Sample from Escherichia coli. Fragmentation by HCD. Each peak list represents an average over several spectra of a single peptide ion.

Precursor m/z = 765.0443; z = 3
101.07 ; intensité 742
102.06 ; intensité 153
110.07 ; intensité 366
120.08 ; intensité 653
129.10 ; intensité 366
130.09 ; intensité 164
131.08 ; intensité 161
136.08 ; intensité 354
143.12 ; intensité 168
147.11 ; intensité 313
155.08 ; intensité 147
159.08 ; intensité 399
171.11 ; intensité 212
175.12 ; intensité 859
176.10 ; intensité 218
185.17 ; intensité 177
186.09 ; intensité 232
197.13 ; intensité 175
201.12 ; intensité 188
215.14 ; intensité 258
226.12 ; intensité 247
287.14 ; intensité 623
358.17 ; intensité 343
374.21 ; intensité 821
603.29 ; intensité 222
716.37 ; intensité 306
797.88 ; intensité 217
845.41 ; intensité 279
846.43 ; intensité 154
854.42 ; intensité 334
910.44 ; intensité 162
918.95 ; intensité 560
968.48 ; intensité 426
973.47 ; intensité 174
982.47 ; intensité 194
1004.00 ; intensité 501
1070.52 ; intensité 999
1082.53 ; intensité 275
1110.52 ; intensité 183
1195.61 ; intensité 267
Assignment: TGQAVELFNQLPQELNDAQR and a sodium ion in place of a proton (+21.982 Da), position not fixed by the fragments (near certain, 99%)
Taxon: Escherichia coli
Explained peaks:
  175.12 y1
  374.21 y3
  603.29 y5
  716.37 y6
  845.41 y7
  973.47 y8
  1070.52 y9
  918.95 y15^2
  968.48 y16^2
  1004.00 y17^2
  159.08 b2
  287.14 b3
  358.17 b4
  982.47 b9
  1110.52 b10
  910.44 y15-17^2
  131.08 a2
  1082.53 a10
  143.12 internal AV-28
  171.11 internal AV
  186.09 internal GQ
  226.12 internal PQ
  101.07 Imm-Q
  102.06 Imm-E
  120.08 Imm-F
  846.43 y7+i